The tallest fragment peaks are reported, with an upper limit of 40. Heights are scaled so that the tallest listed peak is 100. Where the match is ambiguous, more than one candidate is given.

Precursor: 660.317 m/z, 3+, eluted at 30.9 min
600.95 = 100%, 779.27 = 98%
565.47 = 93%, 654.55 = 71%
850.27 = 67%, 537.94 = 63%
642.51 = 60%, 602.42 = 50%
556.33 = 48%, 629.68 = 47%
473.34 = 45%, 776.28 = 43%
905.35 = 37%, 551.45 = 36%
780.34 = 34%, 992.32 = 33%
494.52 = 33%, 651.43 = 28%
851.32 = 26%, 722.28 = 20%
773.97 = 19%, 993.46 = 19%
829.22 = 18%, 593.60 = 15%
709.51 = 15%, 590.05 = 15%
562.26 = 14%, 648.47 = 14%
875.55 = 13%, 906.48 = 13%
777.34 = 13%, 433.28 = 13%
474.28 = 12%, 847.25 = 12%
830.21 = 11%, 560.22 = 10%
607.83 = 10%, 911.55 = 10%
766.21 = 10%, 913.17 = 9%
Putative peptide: [+229.1629]-TC[+57.0215]VADESHAGC[+57.0215]E[+57.0215]K[+229.1629], 90%
Theoretical neutral mass: 1977.9290 Da; Intensity explained: 72%; Backbone bonds with an ion: 7 of 12; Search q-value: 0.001; Organism: Bos taurus
Annotated peaks: [(600.95, "b9(2+)"), (779.27, "y4"), (565.47, "b8(2+)"), (654.55, "p-H2O(3+)"), (850.27, "y5"), (537.94, "y7(2+)"), (602.42, "y8(2+)"), (556.33, "b8-H2O(2+)"), (629.68, "b10(2+)"), (776.28, "b5"), (905.35, "b6"), (780.34, "y4 13C"), (992.32, "b7"), (494.52, "y6(2+)"), (851.32, "y5 13C"), (722.28, "y3"), (993.46, "b7 13C"), (709.51, "b11(2+)"), (562.26, "y2"), (906.48, "b6 13C"), (777.34, "b5 13C")]

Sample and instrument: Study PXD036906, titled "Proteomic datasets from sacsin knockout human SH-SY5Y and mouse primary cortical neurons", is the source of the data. The sample under study is from Mus musculus. Digestion: trypsin. Fragmentation = CID. Expect fragment mass errors of up to 0.5 m/z.